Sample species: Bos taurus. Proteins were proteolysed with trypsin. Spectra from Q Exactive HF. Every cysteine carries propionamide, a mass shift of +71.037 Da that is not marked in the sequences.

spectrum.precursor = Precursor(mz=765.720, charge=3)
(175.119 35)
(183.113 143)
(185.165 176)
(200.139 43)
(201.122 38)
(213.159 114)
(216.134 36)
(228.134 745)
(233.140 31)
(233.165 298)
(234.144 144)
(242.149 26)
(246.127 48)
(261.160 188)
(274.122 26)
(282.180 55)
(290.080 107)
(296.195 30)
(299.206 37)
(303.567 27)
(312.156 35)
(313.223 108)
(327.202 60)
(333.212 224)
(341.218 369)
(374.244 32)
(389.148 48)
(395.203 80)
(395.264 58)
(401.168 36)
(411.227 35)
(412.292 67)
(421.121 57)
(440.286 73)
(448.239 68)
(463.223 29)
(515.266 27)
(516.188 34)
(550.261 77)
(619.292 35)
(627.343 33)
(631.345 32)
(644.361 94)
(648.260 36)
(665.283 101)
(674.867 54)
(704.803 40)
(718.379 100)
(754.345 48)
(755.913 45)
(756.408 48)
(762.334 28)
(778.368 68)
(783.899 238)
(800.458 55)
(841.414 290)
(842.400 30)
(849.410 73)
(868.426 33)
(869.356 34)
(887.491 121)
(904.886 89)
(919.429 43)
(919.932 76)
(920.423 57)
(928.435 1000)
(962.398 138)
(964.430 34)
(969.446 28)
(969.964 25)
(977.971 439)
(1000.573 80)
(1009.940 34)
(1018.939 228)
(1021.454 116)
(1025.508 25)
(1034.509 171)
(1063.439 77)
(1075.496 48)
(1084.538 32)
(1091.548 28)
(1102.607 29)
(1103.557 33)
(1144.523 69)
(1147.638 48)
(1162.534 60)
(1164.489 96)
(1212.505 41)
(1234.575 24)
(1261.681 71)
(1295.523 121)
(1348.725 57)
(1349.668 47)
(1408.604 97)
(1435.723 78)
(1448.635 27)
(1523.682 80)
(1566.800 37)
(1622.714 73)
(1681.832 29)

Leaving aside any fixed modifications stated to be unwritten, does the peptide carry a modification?
No modification to report.

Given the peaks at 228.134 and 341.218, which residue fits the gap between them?
For a gap of 113.084, the match is leucine or isoleucine (L/I), with residue mass 113.084.

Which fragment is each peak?
234.144 (y2), 333.212 (y3), 448.239 (y4), 644.361 (y6), 800.458 (y7), 887.491 (y8), 1000.573 (y9), 1147.638 (y10), 1261.681 (y11), 631.345 (y11^2+), 1348.725 (y12), 674.867 (y12^2+), 718.379 (y13^2+), 1566.800 (y14), 783.899 (y14^2+), 1681.832 (y15), 841.414 (y15^2+), 928.435 (y16^2+), 977.971 (y17^2+), 1034.509 (y18^2+), 228.134 (b3), 341.218 (b4), 440.286 (b5), 216.134 (y2-H2O), 919.429 (y16-H2O^2+), 969.446 (y17-NH3^2+), 1025.508 (y18-H2O^2+), 200.139 (a3), 313.223 (a4), 412.292 (a5), 183.113 (LS-H2O internal), 185.165 (VL-CO internal), 201.122 (LS internal), 213.159 (VL internal), 246.127 (VC-CO internal), 274.122 (VC internal), 290.080 (CD internal), 312.156 (PVD internal), 389.148 (VCD internal), 421.121 (CDM internal), 919.932 (y16-H2O^2+ M+1)

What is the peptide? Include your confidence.
GAVLVCDMSSNFLSRPVDVSK [near certain]
Probable co-eluting peptide: FLLDGDEVIMTGHCQGDGYR (3+), giving 175.119 (y1), 261.160 (b2), 374.244 (b3), 395.203 (y3), 869.356 (y7), 1063.439 (y9), 1164.489 (y10), 1295.523 (y11), 1408.604 (y12)